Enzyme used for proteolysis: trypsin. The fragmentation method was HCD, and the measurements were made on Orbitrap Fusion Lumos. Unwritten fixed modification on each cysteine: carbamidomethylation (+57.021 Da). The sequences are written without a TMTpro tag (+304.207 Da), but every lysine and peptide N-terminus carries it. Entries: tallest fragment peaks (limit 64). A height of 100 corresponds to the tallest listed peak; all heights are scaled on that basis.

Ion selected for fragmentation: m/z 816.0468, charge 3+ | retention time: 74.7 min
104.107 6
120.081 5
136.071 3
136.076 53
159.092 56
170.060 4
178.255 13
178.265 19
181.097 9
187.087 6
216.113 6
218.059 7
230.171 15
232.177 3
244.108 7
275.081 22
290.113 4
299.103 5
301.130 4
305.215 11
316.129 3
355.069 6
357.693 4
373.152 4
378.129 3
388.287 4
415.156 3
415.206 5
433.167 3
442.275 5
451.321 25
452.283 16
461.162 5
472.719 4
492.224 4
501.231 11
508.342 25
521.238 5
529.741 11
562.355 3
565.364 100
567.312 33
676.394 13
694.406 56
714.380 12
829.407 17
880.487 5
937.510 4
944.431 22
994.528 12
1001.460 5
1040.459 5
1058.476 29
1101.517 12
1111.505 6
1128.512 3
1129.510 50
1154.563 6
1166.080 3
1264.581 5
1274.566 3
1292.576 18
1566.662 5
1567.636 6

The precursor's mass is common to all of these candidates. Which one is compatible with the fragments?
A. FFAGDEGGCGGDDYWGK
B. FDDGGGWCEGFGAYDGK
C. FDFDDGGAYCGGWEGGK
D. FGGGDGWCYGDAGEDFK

Selected: C, FDFDDGGAYCGGWEGGK. b and y ions matched to peaks: 3 for A, 4 for B, 18 for C and 2 for D.

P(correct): 0.99
Ion assignments:
120.081 Imm-F
136.076 Imm-Y
159.092 Imm-W
216.113 internal GW-CO
218.059 internal CG
244.108 internal GW
275.081 internal CGG
301.130 internal GGW
305.215 cleaved tag
316.129 internal WE
373.152 internal GWE
378.129 internal DFD
451.321 y1
452.283 b1
461.162 internal CGGW
508.342 y2
565.364 y3
567.312 b2
676.394 y4-H2O
694.406 y4
714.380 b3
829.407 b4
880.487 y5
937.510 y6
944.431 b5
994.528 y7
1001.460 b6
1040.459 b7-H2O
1058.476 b7
1101.517 a8
1111.505 b8-H2O
1129.510 b8
1154.563 y8
1264.581 a9
1274.566 b9-H2O
1292.576 b9
1566.662 b12